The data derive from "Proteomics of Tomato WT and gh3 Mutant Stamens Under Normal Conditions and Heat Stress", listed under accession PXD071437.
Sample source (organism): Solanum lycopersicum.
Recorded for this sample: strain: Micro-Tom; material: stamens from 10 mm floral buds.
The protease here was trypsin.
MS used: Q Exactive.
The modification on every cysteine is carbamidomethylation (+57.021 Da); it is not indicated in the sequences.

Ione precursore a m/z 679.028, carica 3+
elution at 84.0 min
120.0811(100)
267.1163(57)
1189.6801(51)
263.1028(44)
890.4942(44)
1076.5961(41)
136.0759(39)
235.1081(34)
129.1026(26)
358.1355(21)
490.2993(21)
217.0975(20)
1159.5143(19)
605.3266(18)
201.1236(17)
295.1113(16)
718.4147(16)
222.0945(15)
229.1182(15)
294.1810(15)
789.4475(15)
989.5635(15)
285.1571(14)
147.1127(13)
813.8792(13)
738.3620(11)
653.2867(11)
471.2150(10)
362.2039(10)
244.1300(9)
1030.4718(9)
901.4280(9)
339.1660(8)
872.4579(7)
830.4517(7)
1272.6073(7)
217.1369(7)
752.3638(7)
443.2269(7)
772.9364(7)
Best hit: FDIDANGILSVTAIDKGTGK - high
Calculated mass: 2034.0633 Da
Matched intensity: 65%
Protein match: phosphoribosylamine--glycine ligase (A0A3Q7EQ38)
Measured neutral mass: 2034.062 Da
Peaks accounted for:
Imm-F 120.08
y(12) 1189.68
b(2) 263.10
y(9) 890.49
y(11) 1076.60
a(2) 235.11
y(1)-H2O 129.10
internal DANG 358.14
y(5) 490.30
y(6) 605.33
internal LS 201.12
y(7) 718.41
internal DI 229.12
y(8) 789.45
y(10) 989.56
internal NGI 285.16
y(1) 147.11
y(4) 362.20
internal DK 244.13
y(17)²⁺ 830.45
y(16)²⁺ 772.94
Likely also present: MYVQDKIEEYSDEIFK (3+), giving y(2) 294.18, b(2) 295.11, y(7) 901.43, y(8) 1030.47, y(9) 1159.51, y(10) 1272.61